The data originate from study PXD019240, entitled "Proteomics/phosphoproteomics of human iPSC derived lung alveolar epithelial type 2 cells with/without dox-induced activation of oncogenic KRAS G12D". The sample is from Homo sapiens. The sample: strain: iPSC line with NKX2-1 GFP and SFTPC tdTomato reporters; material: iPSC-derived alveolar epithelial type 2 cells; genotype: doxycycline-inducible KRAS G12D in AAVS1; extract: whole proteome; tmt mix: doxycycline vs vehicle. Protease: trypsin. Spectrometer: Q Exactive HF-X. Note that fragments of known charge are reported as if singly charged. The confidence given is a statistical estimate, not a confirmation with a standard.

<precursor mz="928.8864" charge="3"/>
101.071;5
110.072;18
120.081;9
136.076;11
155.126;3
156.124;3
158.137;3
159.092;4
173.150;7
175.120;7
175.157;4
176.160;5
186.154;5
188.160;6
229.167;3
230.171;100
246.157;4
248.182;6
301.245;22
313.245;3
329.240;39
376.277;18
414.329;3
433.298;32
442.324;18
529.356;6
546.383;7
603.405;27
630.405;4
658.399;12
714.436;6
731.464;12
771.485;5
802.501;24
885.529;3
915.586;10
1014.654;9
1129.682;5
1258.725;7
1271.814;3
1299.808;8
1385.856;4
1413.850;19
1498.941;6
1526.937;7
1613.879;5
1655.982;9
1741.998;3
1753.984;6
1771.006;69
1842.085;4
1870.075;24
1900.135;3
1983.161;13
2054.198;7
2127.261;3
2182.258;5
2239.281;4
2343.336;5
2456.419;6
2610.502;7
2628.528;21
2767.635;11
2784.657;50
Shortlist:
1. (tmt)-VISELNGK(tmt)NIEDVIAQGIGK(tmt) [confident, 99%]
PTMs: a TMT 6/10/11-plex tag on the N-terminus, a TMT 6/10/11-plex tag on K8 and a TMT 6/10/11-plex tag on K20; Elemental formula: C115[13C]12H217N28[15N]3O37; Intensity explained: 81%; Bonds covered: 18 of 19; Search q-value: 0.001
Labelled peaks: immonium Q at 101.071 | whole tag at 230.171 | a1 at 301.245 | b1 at 329.240 | y1 at 376.277 | a2 at 414.329 | y2 at 433.298 | b2 at 442.324 | b3 at 529.356 | y3 at 546.383 | y4 at 603.405 | a4 at 630.405 | b4 at 658.399 | y5-NH3 at 714.436 | y5 at 731.464 | b5 at 771.485 | y6 at 802.501 | b6 at 885.529 | y7 at 915.586 | y8 at 1014.654 | y9 at 1129.682 | y10 at 1258.725 | a8 at 1271.814 | b8 at 1299.808 | a9 at 1385.856 | b9 at 1413.850 | a10 at 1498.941 | b10 at 1526.937 | b11 at 1655.982 | b12-NH3 at 1753.984 | b12 at 1771.006 | a13 at 1842.085 | b13 at 1870.075 | y14 at 1900.135 | b14 at 1983.161 | b15 at 2054.198 | y16 at 2127.261 | b16 at 2182.258 | b17 at 2239.281 | y18 at 2343.336 | y19 at 2456.419 | parent at 2784.657